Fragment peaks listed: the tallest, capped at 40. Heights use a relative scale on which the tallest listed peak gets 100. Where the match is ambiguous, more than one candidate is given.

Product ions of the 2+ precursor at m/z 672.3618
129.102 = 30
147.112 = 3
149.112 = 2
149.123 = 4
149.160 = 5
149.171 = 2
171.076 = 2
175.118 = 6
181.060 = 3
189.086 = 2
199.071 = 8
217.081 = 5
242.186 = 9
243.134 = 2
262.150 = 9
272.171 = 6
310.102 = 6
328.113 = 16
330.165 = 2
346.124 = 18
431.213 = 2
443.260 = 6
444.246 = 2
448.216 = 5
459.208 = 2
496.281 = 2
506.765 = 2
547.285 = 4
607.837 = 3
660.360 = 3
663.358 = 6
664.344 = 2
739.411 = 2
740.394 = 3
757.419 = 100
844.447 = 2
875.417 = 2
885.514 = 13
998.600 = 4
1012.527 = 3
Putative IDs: {"ESELKPLVGESR": "firm"}
Modified residues: none | Chemical formula: C57H98N16O21 | Calculated mass: 1342.7092 Da | Mass error: -0.1 ppm | Bond coverage: 10 of 11 | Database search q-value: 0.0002 | From protein: Intermembrane lipid transfer protein VPS13C (VPS13C, Q709C8) | Species: Homo sapiens
Fragment ions:
m/z 757.42: y7
m/z 346.12: b3
m/z 328.11: b3-H2O
m/z 885.51: y8
m/z 242.19: int LK
m/z 262.15: y2
m/z 199.07: b2-H2O
m/z 663.36: prec-H2O^2
m/z 175.12: y1
m/z 443.26: y8^2
m/z 448.22: y4
m/z 217.08: b2
m/z 547.29: y5
m/z 998.60: y9
m/z 660.36: y6
m/z 607.84: y11^2
m/z 740.39: y7-NH3
m/z 189.09: a2
m/z 243.13: int EL
m/z 330.17: int SEL
m/z 459.21: b4
m/z 739.41: y7-H2O
m/z 431.21: a4

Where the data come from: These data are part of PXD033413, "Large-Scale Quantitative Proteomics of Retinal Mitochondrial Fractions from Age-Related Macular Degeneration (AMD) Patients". The sample originates from Homo sapiens. Sample conditions: material: retinal pigment epithelium, organelle-enriched fraction; clinical group: early AMD (Minnesota Grading System stage 2). Protein cleavage by trypsin. Run on Orbitrap Fusion Lumos.